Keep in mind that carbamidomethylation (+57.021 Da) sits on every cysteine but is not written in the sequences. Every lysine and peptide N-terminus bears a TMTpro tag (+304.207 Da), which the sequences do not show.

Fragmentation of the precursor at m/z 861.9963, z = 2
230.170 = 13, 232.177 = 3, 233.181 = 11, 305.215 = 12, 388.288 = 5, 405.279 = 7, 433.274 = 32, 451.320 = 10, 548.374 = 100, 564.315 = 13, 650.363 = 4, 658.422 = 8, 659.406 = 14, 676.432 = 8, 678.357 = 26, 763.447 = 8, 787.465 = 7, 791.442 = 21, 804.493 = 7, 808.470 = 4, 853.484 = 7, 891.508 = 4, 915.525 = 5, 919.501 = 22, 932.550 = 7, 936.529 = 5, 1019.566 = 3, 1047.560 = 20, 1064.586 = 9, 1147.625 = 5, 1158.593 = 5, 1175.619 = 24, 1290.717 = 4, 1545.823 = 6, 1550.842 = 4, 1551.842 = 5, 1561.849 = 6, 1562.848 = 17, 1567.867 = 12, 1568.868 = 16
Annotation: y1 = 451.320; y2 = 548.374; y3 = 676.432; y4 = 804.493; y5 = 932.550; y8 = 1290.717; b1 = 433.274; b2 = 564.315; b3 = 678.357; b4 = 791.442; b5 = 919.501; b6 = 1047.560; b7 = 1175.619; y3-H2O = 658.422; y3-NH3 = 659.406; y4-NH3 = 787.465; y5-NH3 = 915.525; b7-NH3 = 1158.593; a1 = 405.279; a3 = 650.363; a4 = 763.447; a5 = 891.508; a6 = 1019.566; a7 = 1147.625; prec-NH3++ = 853.484; whole tag = 305.215
Likeliest peptide: QMNLQQQPK
Confidence: 0.99
Lower-ranked matches: n/a
Theoretical neutral mass: 1721.9744 Da
Precursor mass error: +2.1 ppm
Matched intensity: 77%
Backbone bonds with an ion: 8 of 8
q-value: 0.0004
Precursor neutral mass: 1721.978 Da

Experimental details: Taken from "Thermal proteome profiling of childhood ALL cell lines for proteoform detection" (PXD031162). organism=Homo sapiens. Sample conditions: material: cells; health: childhood B cell precursor acute lymphoblastic leukemia; extract: soluble protein after heat treatment; fraction: 56. Proteins were digested with trypsin. For these measurements the instrument was Q Exactive HF and fragmentation was done by HCD.